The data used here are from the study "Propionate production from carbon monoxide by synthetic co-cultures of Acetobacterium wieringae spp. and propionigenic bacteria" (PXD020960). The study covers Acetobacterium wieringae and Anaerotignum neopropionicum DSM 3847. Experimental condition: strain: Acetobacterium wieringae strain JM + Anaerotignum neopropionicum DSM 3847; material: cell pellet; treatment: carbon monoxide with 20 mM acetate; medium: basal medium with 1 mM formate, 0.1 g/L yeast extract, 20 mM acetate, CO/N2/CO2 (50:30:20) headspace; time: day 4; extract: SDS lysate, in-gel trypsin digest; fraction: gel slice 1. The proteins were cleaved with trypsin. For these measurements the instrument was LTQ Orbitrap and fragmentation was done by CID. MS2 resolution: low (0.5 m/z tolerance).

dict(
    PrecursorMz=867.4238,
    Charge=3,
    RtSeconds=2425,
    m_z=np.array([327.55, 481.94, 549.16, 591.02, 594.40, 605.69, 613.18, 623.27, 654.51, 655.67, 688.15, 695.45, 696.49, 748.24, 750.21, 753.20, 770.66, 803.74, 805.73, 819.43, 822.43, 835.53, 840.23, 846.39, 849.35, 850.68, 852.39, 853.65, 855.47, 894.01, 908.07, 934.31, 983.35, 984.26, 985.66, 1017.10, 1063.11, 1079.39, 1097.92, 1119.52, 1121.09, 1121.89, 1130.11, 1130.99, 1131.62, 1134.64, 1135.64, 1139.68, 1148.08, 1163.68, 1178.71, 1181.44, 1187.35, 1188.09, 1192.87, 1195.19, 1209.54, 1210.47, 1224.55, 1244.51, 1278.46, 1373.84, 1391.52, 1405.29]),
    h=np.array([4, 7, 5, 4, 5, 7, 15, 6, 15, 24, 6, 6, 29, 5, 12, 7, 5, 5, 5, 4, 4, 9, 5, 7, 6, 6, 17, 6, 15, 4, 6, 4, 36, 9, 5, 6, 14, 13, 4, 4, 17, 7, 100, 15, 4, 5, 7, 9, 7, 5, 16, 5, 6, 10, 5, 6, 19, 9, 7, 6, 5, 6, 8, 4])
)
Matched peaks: [(696.49, "y12²⁺"), (835.53, "y7"), (908.07, "y15²⁺"), (1079.39, "y9"), (1121.09, "y19-H2O²⁺"), (1130.11, "y19²⁺"), (1135.64, "b19²⁺"), (1178.71, "y20-H2O²⁺"), (1209.54, "b10"), (1210.47, "b10 isotope"), (1391.52, "y12")]
Candidates: {"LLDPPLHEFM(ox)PNTDEEFEVLAK": 0.90}
Modifications: oxidation on M10; Error: -0.8 ppm; Intensity explained: 36%; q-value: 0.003; From protein: Pyruvate, phosphate dikinase (ppdK, A0A136WJ78); Protein's organism: Anaerotignum neopropionicum; Observed mass: 2599.250 Da; Order not shown by the fragments: L1-D3, P4-H7, E8-M10, P11-T13, D14-E15, E16-V19, L20-K22